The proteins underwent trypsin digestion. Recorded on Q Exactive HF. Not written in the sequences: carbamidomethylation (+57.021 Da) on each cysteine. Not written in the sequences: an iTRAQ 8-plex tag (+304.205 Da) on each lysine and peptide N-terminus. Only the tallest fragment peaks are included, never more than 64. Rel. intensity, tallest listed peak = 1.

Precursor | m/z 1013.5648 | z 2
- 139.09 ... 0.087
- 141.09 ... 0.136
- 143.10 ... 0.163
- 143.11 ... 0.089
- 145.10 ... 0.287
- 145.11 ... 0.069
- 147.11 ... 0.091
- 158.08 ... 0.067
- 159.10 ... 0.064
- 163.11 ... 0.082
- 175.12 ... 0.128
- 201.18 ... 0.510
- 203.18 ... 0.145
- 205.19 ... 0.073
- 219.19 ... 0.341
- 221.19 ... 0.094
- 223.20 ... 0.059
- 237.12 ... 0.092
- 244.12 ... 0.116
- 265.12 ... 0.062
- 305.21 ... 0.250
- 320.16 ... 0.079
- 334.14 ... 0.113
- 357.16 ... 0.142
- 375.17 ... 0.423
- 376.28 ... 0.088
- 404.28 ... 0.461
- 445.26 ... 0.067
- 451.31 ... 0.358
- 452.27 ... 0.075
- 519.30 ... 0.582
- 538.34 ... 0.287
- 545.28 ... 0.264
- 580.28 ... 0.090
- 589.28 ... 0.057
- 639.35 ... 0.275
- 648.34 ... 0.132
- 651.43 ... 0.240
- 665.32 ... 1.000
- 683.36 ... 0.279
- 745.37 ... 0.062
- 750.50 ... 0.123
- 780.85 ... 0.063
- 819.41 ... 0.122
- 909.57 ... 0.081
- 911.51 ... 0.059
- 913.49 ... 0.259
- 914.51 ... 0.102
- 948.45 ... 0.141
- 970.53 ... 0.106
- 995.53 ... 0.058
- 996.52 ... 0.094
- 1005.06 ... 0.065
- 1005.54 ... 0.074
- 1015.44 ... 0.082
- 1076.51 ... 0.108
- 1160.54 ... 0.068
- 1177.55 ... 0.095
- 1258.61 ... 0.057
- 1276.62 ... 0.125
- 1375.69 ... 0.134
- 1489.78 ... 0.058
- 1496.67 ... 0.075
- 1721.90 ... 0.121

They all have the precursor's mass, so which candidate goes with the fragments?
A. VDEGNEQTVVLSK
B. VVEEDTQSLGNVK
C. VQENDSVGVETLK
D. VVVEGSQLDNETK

A, which is VDEGNEQTVVLSK. Matches among the b and y ions: 13 for A, 2 for B, 2 for C and 3 for D.

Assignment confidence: confident, 99%
Annotation:
ion	m/z
y1	451.31
y2	538.34
y3	651.43
y4	750.50
b1	404.28
b2	519.30
b3	648.34
b5	819.41
b6	948.45
b7	1076.51
b8	1177.55
b9	1276.62
b10	1375.69
b9-H2O	1258.61
a1	376.28
whole tag	305.21